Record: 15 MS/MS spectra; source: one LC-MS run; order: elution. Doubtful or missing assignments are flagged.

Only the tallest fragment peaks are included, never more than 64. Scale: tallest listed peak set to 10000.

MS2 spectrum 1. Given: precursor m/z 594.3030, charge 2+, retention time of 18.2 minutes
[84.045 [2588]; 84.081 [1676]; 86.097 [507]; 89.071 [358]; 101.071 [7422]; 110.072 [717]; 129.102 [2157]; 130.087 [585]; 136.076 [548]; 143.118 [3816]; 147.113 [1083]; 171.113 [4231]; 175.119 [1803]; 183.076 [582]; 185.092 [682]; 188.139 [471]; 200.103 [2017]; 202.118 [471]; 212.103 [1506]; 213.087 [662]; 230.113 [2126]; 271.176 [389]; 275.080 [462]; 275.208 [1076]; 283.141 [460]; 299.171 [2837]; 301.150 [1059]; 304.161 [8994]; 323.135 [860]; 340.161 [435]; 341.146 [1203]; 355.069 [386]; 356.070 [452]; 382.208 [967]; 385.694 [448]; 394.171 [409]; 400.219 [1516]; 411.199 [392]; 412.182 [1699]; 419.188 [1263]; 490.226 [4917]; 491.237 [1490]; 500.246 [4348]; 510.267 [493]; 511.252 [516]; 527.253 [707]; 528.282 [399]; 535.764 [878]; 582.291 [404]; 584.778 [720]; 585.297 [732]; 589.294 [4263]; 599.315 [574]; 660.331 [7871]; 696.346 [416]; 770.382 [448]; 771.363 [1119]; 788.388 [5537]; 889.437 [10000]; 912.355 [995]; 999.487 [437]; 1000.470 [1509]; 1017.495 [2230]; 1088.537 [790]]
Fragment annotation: none
Call: unknown

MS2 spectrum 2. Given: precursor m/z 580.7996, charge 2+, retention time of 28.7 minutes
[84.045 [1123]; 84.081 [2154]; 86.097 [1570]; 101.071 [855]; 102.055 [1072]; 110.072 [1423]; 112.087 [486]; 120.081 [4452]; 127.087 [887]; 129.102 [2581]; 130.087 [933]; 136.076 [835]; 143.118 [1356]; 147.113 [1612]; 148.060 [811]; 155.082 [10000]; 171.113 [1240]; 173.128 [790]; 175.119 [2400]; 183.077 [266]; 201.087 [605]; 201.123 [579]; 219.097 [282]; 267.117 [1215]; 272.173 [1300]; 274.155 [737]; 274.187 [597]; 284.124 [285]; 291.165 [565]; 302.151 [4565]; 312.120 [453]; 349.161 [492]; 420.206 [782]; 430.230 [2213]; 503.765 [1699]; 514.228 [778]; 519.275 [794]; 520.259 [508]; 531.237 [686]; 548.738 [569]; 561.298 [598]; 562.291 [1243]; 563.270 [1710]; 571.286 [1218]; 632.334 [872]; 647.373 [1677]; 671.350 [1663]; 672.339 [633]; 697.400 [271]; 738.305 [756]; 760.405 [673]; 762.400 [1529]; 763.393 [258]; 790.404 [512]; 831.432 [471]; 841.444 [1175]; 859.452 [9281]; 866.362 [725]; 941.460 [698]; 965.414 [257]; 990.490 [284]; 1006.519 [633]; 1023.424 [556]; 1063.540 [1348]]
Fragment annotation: 84.045 imm(E-H2O), 84.081 imm(K-NH3), 102.055 imm(E), 120.081 imm(F), 127.087 a2, 129.102 y1-H2O, 130.087 y1-NH3, 147.113 y1, 155.082 b2, 274.155 a3, 291.165 y3, 302.151 b3, 420.206 y4, 430.230 y8 2+, 503.765 y9 2+, 514.228 b5, 519.275 y5, 647.373 y6, 762.400 y7, 841.444 y8-H2O, 859.452 y8, 1006.519 y9, 1063.540 y10
Call: PGFPDKVEGSK
Posterior probability: 99%

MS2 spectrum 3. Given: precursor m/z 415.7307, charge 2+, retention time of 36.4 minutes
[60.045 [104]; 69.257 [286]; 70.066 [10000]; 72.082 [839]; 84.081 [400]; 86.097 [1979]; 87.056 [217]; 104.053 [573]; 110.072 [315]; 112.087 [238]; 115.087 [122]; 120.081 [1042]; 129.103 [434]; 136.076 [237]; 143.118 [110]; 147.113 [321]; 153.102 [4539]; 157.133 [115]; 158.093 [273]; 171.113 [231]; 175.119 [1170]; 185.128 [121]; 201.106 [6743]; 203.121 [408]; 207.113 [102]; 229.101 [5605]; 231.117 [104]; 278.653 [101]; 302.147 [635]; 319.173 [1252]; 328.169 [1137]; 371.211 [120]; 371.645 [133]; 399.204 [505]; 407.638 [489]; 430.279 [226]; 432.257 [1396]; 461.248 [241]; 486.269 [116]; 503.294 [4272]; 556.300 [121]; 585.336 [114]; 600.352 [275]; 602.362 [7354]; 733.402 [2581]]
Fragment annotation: 60.045 imm(S), 70.066 imm(P), 72.082 imm(V), 86.097 imm(L/I), 104.053 imm(M), 112.087 imm(R-NH3), 143.118 internal VA-CO, 157.133 internal AI-CO, 158.093 y1-NH3, 171.113 internal VA, 175.119 y1, 185.128 internal AI, 201.106 a2, 203.121 internal MV-CO, 229.101 b2, 231.117 internal MV, 302.147 y3-NH3, 319.173 y3, 328.169 b3, 371.211 a4, 399.204 b4, 432.257 y4, 486.269 y5-NH3, 503.294 y5, 585.336 y6-NH3, 602.362 y6, 733.402 y7
Call: PMVAIGSR
Posterior probability: 99%

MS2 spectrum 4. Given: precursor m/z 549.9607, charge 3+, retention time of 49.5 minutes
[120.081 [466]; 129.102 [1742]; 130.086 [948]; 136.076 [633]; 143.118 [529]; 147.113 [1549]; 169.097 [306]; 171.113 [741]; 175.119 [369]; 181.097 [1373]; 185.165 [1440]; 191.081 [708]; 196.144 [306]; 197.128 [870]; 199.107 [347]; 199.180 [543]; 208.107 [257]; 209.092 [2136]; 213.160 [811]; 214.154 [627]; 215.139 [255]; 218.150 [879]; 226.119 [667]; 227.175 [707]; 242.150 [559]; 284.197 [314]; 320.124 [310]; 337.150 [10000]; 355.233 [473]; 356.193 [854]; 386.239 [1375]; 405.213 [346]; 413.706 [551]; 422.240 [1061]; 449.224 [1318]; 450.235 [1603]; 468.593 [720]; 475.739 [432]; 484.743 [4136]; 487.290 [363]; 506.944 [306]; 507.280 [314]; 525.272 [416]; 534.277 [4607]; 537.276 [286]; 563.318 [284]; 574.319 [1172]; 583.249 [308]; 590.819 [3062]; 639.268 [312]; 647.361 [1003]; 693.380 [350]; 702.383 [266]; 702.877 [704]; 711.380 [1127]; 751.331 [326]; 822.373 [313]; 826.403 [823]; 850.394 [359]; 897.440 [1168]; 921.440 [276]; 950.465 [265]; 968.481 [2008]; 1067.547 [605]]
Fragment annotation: 129.102 y1-H2O, 130.086 y1-NH3, 143.118 internal VA-CO, 147.113 y1, 169.097 internal PA, 171.113 internal VA, 185.165 internal LV-CO, 199.107 a2, 199.180 internal LL-CO, 209.092 b2-H2O, 213.160 internal LV, 214.154 internal QL-CO, 218.150 y2, 226.119 internal PQ, 227.175 internal LL, 242.150 internal QL, 284.197 internal LVA, 337.150 b3-H2O, 355.233 internal QLL, 356.193 y7 2+, 386.239 y4, 413.706 y8 2+, 449.224 y9 2+, 450.235 b4-H2O, 475.739 y10-H2O 2+, 484.743 y10 2+, 487.290 y5, 506.944 y15 3+, 507.280 y15 3+ isotope, 525.272 y11-H2O 2+, 534.277 y11 2+, 563.318 b5-H2O, 590.819 y12 2+, 647.361 y13 2+, 702.383 y14-H2O 2+, 702.877 y14-NH3 2+, 711.380 y7, 826.403 y8, 897.440 y9, 950.465 y10-H2O, 968.481 y10, 1067.547 y11
Call: EPQLLVAADH[Oxidation]ATPAAK
Posterior probability: 40%

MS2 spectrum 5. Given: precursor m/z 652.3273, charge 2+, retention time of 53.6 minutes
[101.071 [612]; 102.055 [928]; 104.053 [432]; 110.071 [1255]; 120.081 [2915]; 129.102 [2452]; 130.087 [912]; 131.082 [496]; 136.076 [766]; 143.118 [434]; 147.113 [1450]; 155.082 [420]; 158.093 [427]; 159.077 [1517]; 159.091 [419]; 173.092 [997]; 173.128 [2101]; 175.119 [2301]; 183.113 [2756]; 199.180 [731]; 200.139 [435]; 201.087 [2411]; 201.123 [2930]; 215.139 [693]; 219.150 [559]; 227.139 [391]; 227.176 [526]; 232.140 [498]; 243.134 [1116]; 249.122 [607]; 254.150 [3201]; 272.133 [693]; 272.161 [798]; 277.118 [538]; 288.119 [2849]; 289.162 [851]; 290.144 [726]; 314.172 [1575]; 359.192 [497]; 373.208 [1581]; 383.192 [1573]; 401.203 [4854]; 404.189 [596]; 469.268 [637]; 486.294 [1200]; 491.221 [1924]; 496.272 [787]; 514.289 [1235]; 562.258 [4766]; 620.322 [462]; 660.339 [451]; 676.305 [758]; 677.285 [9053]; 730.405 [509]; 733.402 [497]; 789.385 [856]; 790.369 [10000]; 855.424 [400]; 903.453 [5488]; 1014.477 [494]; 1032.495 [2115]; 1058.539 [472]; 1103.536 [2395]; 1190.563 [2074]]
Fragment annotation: 102.055 imm(E), 131.082 internal SA-CO, 158.093 y1-NH3, 159.077 internal SA, 173.092 internal AE-CO, 173.128 a2, 175.119 y1, 183.113 b2-H2O, 199.180 internal LL-CO, 201.087 internal AE, 201.123 b2, 215.139 internal EL-CO, 227.176 internal LL, 243.134 internal EL, 254.150 b3-H2O, 272.133 y2-NH3, 272.161 b3, 288.119 internal SAE, 289.162 y2, 314.172 internal AEL, 373.208 a4, 383.192 b4-H2O, 401.203 b4, 404.189 y3, 486.294 a5, 491.221 y4, 496.272 b5-H2O, 514.289 b5, 562.258 y5, 677.285 y6, 790.369 y7, 903.453 y8, 1014.477 y9-H2O, 1032.495 y9, 1103.536 y10, 1190.563 y11
Call: LSAELLDASN[Deamidated]NR
Posterior probability: 75%
Could also be: LSAELLDASNN[Deamidated]R, 25%
The site of the modification is ambiguous.

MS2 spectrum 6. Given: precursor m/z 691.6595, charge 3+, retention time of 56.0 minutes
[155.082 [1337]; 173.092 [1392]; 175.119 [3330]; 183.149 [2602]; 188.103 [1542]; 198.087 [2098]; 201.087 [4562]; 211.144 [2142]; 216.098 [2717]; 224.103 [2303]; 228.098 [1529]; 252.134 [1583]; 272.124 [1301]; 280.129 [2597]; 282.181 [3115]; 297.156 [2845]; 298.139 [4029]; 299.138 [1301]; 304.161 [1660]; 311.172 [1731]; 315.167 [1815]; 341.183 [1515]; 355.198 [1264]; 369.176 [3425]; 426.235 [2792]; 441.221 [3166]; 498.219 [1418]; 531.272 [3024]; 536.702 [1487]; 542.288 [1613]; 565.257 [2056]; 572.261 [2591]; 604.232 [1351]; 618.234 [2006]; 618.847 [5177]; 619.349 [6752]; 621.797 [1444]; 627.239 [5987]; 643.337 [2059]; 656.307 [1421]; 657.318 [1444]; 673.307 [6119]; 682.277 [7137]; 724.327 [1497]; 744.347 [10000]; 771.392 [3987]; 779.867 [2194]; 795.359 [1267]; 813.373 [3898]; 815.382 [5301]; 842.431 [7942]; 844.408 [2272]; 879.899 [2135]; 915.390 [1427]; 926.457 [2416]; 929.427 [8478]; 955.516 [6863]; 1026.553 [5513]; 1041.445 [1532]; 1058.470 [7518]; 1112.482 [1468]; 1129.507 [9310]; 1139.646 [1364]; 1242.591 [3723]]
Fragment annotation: none
Call: unidentified

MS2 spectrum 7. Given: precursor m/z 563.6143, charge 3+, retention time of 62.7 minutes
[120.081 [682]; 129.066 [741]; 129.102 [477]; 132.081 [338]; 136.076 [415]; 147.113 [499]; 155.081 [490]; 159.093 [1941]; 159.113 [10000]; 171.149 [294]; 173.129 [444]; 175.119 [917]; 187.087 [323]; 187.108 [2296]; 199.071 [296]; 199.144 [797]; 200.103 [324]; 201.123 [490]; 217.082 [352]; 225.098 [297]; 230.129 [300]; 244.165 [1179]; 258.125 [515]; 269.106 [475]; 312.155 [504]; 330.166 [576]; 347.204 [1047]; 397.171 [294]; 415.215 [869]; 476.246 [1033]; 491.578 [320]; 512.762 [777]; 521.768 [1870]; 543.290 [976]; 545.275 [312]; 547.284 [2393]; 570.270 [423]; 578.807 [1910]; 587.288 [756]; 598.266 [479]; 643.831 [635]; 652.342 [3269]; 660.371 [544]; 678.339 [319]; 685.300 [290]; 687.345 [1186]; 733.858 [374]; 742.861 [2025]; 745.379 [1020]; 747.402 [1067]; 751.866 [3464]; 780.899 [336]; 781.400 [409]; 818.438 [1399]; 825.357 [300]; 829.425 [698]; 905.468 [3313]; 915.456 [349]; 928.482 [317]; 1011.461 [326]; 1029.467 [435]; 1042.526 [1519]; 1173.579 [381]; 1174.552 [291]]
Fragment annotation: 159.113 a2, 173.129 internal SL-CO, 175.119 y1, 187.108 b2, 199.071 internal ES-H2O, 201.123 internal SL, 217.082 internal ES, 225.098 internal HS, 269.106 internal MH, 312.155 internal ESL-H2O, 330.166 internal ESL, 347.204 y3, 512.762 y10-H2O 2+, 521.768 y10 2+, 547.284 y5, 587.288 y11 2+, 643.831 y12 2+, 660.371 y6, 678.339 y13-H2O 2+, 687.345 y13 2+, 742.861 y14-H2O 2+, 747.402 y7, 751.866 y14 2+, 818.438 y8, 905.468 y9, 1011.461 b10-H2O, 1029.467 b10, 1042.526 y10
Call: SVESLMHSASIGE[Methyl]ATR
Posterior probability: 70%

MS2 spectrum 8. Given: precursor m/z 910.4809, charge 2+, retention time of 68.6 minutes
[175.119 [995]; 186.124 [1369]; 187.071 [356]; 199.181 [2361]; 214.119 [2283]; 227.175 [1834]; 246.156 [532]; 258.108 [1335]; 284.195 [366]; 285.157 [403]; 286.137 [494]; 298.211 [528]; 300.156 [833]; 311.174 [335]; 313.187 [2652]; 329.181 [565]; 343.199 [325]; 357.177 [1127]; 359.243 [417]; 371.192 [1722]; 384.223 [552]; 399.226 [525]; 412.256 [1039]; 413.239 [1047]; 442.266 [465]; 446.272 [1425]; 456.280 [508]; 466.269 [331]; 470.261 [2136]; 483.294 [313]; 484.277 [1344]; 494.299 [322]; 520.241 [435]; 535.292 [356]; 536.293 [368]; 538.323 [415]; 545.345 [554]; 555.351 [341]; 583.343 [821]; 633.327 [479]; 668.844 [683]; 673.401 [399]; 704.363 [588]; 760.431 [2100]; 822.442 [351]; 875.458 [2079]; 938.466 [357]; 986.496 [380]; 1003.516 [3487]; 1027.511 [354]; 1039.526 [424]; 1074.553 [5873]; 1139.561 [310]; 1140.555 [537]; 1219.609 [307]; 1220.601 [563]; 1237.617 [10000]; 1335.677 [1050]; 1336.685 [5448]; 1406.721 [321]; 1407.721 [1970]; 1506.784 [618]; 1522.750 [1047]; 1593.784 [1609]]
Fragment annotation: none
Call: none found

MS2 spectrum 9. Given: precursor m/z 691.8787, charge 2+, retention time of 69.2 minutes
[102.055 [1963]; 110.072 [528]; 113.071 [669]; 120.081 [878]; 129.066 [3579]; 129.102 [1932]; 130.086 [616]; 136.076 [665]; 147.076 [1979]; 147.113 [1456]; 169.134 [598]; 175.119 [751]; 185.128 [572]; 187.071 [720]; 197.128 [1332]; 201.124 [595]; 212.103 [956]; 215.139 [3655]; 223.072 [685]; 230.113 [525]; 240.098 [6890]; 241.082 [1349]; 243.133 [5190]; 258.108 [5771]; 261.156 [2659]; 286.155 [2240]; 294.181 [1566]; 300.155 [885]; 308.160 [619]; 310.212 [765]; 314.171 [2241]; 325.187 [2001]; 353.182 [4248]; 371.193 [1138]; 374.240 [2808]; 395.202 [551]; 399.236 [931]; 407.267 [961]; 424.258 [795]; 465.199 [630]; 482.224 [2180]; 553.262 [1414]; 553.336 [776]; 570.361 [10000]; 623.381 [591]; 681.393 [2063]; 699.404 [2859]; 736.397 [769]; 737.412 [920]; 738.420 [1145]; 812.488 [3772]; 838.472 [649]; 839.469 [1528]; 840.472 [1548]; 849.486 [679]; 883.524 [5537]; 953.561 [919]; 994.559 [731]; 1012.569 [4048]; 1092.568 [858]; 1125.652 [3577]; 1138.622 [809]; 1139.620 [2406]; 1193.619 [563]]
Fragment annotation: none
Call: none found

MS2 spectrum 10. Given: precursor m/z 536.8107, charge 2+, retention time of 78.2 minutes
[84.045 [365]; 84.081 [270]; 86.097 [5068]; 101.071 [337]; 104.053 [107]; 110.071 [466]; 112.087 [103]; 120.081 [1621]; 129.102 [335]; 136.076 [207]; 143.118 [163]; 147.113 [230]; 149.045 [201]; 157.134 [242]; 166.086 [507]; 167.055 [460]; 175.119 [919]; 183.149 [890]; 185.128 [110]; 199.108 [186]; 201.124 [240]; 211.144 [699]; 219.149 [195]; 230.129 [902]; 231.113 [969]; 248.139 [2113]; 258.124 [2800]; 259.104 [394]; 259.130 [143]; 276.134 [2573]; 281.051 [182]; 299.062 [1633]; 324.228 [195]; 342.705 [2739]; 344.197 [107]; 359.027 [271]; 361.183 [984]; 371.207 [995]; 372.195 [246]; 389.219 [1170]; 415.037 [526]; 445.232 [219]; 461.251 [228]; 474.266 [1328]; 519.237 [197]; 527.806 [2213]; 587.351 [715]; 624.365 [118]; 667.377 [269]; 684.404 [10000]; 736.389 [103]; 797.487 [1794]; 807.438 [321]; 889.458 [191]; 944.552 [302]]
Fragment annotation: 84.045 imm(Q-NH3), 86.097 imm(L/I), 101.071 a1, 112.087 imm(R-NH3), 120.081 imm(F), 175.119 y1, 183.149 internal IP-CO, 211.144 internal IP, 248.139 a2, 258.124 b2-H2O, 259.104 b2-NH3, 276.134 b2, 324.228 internal IPL, 342.705 y6 2+, 371.207 b3-H2O, 372.195 b3-NH3, 389.219 b3, 474.266 y4, 527.806 parent-H2O 2+, 587.351 y5, 667.377 y6-NH3, 684.404 y6, 797.487 y7, 944.552 y8
Call: QFIPLVGE[Methyl]R
Posterior probability: 35%

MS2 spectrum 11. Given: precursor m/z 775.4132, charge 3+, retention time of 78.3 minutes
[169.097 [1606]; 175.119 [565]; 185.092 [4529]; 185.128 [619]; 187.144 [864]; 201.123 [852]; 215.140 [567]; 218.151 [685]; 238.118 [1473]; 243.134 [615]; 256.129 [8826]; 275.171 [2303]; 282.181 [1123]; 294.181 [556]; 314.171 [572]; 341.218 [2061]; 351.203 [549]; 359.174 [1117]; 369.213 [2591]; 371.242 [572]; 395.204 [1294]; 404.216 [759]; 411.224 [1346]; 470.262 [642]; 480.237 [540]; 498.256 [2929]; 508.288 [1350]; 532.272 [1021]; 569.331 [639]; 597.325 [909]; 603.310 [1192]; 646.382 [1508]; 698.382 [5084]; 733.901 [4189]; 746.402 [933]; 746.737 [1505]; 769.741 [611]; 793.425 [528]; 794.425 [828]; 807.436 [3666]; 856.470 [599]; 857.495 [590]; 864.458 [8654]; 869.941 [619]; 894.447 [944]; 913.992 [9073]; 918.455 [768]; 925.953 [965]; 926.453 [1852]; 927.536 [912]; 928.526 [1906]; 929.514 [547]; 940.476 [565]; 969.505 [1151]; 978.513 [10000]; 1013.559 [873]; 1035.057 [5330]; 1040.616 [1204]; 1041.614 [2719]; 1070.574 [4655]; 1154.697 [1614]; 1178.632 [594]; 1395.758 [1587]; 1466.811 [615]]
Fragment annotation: none
Call: no peptide assigned

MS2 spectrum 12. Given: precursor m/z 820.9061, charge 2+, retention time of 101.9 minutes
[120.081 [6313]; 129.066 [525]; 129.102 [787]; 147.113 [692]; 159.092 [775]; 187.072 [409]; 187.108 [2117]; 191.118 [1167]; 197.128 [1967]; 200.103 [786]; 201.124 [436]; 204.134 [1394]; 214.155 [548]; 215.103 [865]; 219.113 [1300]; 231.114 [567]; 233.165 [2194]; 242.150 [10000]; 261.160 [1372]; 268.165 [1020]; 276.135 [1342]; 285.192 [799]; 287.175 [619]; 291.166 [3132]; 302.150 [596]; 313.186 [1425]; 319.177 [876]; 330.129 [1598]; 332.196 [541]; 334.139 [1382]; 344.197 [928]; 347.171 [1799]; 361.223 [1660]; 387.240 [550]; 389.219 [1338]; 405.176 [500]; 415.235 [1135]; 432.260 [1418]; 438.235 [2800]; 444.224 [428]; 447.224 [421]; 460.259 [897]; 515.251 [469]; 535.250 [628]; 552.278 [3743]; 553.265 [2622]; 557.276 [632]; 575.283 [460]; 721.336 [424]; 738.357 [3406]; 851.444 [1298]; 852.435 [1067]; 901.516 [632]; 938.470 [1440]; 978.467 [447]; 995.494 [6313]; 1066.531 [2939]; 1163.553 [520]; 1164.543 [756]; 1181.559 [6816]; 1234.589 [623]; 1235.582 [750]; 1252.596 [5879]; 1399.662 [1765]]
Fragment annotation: none
Call: unidentified

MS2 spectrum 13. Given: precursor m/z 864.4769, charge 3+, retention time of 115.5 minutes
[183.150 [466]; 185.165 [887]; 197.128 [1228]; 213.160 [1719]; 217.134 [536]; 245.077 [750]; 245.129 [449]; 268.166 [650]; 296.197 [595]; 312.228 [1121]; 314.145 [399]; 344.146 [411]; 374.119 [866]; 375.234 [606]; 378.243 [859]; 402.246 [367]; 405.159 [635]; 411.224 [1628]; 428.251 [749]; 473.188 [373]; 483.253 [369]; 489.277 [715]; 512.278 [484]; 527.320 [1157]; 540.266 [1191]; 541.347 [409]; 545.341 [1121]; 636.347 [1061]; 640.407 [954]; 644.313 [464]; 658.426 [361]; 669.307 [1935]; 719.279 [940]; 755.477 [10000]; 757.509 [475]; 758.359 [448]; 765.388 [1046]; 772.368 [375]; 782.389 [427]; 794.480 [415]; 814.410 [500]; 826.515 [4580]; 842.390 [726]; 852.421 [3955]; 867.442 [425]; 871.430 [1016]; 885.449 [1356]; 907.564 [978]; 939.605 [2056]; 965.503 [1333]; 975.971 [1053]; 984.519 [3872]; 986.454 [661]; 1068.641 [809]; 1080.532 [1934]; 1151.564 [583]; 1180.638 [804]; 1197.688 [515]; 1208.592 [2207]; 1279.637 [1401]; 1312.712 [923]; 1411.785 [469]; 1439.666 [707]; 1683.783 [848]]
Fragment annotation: none
Call: no confident match

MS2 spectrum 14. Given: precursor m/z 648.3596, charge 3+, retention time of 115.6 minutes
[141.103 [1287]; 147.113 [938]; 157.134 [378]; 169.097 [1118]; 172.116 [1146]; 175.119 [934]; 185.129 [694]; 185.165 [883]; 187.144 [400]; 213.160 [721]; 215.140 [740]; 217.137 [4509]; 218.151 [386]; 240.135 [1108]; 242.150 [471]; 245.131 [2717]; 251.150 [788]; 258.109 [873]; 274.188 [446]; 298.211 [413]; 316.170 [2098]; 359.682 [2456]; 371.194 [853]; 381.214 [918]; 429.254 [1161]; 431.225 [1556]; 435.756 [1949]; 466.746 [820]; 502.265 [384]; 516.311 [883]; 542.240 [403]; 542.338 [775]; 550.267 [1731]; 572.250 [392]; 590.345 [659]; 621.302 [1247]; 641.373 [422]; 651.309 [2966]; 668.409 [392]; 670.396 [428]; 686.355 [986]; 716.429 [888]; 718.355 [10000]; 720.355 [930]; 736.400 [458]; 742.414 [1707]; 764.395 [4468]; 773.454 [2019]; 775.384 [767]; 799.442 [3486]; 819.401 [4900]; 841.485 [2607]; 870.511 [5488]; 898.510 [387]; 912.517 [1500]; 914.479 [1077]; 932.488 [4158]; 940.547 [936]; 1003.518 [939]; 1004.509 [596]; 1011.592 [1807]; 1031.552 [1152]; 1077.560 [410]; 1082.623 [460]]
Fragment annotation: none
Call: not identified

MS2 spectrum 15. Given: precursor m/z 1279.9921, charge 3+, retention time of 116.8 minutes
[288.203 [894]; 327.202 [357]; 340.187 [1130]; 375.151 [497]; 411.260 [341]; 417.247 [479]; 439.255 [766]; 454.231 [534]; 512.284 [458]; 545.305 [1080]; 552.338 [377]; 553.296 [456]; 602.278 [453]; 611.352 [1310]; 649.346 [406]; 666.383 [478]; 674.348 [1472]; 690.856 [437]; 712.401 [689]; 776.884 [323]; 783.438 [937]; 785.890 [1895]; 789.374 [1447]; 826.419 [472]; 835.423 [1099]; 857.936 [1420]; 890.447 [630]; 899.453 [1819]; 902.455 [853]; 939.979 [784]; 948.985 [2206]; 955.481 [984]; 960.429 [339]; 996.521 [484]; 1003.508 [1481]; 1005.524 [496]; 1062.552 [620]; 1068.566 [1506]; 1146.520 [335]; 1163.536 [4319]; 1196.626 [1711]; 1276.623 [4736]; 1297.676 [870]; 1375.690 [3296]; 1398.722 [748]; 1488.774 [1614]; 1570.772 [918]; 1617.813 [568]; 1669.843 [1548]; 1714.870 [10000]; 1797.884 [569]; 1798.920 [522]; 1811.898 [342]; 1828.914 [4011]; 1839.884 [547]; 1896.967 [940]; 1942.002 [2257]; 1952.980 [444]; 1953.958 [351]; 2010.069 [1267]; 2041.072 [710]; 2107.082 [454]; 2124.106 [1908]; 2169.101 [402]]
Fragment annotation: 288.203 y2, 327.202 internal VLN, 340.187 internal PEL, 417.247 y3, 439.255 internal PELV, 454.231 internal LNPE, 512.284 b6, 545.305 y5, 552.338 internal PELVI, 611.352 b7, 674.348 y6, 712.401 b8, 783.438 b9, 789.374 y7, 857.936 y15 2+, 890.447 b19-NH3 2+, 902.455 y8, 939.979 b20-NH3 2+, 955.481 b11, 996.521 b21-NH3 2+, 1003.508 y9, 1068.566 b12, 1146.520 y10-NH3, 1163.536 y10, 1196.626 b13, 1276.623 y11, 1375.690 y12, 1488.774 y13, 1617.813 y14, 1714.870 y15, 1811.898 y16-NH3, 1828.914 y16, 1942.002 y17, 2041.072 y18
Call: KTGPGAVTAGDIQVTGDVQ[Deamidated]VLNPELVIC[Carbamidomethyl]TLDEGAEIR isolated at M+1
Posterior probability: 45%
Could also be: KTGPGAVTAGDIQVTGDVQVLNPELVIC[Carbamidomethyl]TLDEGAEIR isolated at M+2, 40%
Deamidation and a 13C precursor both add about 1 Da.

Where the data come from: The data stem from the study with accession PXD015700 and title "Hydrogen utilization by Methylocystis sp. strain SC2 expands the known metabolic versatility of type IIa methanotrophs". The analysed material came from Methylocystis hydrogenophila. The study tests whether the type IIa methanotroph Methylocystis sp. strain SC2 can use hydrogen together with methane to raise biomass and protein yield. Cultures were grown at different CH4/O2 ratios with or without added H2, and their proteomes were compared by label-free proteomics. Cell pellets lysed by sonication in 2% sodium deoxycholate with TCEP at 95 °C, alkylated with iodoacetamide, digested with LysC and trypsin, SDC removed with TFA, C18 desalted; label-free LC-MS/MS on Q Exactive. The proteins had been digested by trypsin. Acquired on Q Exactive.